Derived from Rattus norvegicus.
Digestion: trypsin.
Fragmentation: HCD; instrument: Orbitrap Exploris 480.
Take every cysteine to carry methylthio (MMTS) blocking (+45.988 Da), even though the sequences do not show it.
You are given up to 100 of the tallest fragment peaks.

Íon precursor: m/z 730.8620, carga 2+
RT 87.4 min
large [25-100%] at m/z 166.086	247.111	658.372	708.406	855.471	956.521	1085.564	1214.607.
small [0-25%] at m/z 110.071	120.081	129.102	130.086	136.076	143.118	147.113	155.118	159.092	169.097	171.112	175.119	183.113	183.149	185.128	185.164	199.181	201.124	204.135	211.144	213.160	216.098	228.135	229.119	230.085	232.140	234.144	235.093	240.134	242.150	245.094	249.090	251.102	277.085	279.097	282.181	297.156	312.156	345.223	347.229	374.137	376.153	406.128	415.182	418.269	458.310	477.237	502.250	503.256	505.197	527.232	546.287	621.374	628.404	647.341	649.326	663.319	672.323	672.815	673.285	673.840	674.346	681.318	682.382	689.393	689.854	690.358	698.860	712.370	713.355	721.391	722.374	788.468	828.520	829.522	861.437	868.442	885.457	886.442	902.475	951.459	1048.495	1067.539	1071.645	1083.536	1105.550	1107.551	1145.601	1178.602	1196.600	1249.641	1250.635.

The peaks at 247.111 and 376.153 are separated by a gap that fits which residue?
The residue matching the gap of 129.042 is glutamate (E), residue mass 129.043.

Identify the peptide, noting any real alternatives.
VM[Oxidation]EETFSYLLGR
Confidence in the match: 0.99
Other possibilities: none

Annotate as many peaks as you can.
imm. F at 120.081; imm. Y at 136.076; internal LG-CO at 143.118; internal LG at 171.112; y1 at 175.119; b2-CH4SO at 183.113; y2 at 232.140; b2 at 247.111; internal M[Oxidation]E-CO at 249.090; internal SY at 251.102; internal M[Oxidation]E at 277.085; b3-CH4SO at 312.156; y3 at 345.223; b3 at 376.153; internal M[Oxidation]EE at 406.128; y4 at 458.310; b4 at 505.197; y5 at 621.374; y11-CH4SO++ at 649.326; y11-H2O++ at 672.323; y11-NH3++ at 672.815; y11++ at 681.318; prec-CH4SO++ at 698.860; y6 at 708.406; y7 at 855.471; y8 at 956.521; y9 at 1085.564; y10-H2O at 1196.600; y10 at 1214.607
Probable second peptide in the scan: GSPM[Oxidation]EISLPIALSK, 2+, precursor 729.90. Ions: y1 at 147.113; y2 at 234.144; y3 at 347.229; y4 at 418.269; y6 at 628.404; y8 at 828.520